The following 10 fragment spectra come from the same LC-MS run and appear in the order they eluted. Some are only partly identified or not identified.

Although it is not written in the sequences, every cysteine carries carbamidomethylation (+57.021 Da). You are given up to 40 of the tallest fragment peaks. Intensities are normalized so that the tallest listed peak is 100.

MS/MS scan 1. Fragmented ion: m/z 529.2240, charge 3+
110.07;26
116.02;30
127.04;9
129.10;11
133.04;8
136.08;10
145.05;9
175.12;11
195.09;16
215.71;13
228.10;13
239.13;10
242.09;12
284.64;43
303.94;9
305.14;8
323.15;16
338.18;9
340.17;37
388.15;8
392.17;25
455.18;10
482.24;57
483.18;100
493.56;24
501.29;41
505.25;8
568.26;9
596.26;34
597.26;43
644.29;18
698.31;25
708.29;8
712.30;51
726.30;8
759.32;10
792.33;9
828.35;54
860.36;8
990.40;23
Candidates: unassigned

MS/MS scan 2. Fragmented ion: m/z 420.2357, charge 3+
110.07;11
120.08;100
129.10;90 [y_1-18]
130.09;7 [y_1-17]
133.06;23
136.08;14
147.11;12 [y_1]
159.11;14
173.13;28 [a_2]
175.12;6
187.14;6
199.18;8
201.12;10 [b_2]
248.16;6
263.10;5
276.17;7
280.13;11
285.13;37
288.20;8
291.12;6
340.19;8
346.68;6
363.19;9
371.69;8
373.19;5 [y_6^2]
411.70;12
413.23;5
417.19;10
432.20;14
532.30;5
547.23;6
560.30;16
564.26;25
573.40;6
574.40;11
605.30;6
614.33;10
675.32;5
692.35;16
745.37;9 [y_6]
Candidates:
  SLLSLPEKEDK 60%

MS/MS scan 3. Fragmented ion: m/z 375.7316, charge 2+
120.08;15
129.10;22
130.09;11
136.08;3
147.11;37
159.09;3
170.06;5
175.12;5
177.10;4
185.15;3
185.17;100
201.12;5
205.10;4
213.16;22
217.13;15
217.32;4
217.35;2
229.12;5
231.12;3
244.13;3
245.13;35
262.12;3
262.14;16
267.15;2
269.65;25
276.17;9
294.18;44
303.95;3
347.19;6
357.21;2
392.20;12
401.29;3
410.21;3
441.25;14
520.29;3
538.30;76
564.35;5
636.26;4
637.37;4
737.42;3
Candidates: none found

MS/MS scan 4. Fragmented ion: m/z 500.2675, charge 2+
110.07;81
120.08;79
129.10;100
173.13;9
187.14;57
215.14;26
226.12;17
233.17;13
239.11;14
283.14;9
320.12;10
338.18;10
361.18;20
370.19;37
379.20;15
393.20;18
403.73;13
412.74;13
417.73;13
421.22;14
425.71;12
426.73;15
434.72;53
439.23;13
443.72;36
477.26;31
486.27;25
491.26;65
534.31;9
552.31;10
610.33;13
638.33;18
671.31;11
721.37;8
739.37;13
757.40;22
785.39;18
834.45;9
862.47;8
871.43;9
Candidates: no peptide assigned

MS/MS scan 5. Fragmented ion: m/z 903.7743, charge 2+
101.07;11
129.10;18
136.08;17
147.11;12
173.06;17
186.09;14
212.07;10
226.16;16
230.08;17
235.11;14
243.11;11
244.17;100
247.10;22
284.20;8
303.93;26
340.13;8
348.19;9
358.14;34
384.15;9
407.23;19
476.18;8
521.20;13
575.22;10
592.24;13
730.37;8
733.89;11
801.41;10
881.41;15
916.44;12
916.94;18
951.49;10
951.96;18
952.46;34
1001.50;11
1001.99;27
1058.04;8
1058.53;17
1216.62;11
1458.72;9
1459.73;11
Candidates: unassigned
Several fragments fit a peptide of similar m/z: DGGQYALVAACAAGGQGHAMIVEAYPK (3+), giving y_1 (147.11); b_2 (173.06); b_3 (230.08); y_2 (244.17); b_4 (358.14); y_3 (407.23); b_5 (521.20); b_6 (592.24)

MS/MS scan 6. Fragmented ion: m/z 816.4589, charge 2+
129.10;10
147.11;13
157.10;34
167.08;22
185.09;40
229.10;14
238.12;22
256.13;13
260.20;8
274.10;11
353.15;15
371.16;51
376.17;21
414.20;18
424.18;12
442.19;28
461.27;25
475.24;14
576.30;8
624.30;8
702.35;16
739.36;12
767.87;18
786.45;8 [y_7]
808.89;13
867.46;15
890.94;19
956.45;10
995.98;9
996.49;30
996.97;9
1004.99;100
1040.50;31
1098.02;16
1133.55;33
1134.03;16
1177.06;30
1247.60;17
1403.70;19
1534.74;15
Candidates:
  LAQLYSAVSPNSLIR 60%
  EVNRLSFQLGDLLK 15%
Another sequence also explains some of the peaks.

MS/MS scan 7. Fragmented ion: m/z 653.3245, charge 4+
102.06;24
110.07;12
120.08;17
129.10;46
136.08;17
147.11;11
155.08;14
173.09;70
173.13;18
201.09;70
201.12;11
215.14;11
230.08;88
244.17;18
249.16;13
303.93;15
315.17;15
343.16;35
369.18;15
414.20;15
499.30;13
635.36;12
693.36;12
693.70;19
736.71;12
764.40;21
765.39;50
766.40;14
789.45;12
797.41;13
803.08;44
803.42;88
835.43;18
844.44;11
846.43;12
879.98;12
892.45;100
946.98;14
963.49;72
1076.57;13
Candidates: none found

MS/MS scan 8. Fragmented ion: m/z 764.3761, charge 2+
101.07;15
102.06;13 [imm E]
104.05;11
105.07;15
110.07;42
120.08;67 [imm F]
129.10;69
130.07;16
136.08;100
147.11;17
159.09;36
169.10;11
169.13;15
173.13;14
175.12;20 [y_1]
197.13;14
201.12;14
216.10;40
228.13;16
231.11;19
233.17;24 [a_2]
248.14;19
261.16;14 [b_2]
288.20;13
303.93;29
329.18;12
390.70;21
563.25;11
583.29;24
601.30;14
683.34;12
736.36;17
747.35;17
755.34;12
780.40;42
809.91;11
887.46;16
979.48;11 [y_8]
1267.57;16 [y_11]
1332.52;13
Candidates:
  LFSSNDVENIFSR 25%
  TLTYRNSMYHNK 5%
Another sequence also explains some of the peaks.

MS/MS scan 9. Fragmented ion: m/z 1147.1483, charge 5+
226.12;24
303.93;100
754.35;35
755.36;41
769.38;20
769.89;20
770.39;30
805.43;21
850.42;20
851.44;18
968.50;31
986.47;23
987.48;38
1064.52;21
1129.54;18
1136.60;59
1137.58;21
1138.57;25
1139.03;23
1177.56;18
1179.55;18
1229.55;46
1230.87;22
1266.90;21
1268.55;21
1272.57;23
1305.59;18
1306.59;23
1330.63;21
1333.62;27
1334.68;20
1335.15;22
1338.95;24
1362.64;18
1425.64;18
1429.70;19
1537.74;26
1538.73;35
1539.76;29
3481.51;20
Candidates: unassigned

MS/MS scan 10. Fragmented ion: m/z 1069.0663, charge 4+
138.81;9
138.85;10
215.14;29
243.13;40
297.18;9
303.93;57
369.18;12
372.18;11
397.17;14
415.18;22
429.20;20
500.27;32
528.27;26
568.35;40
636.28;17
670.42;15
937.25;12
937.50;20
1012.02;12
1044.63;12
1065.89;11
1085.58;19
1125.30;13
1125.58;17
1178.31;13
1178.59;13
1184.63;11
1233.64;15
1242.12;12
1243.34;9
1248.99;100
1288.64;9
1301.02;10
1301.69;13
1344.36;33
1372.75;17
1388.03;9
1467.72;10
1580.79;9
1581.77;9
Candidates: not identified

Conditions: Taxonomy: Mus musculus. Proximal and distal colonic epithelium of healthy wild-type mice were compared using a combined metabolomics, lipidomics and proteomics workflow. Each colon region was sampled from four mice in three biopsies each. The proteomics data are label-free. Recorded for this sample: genotype: wild type; health: healthy. Proteolysis: trypsin. Spectra were acquired by HCD fragmentation; the instrument was Q Exactive HF-X.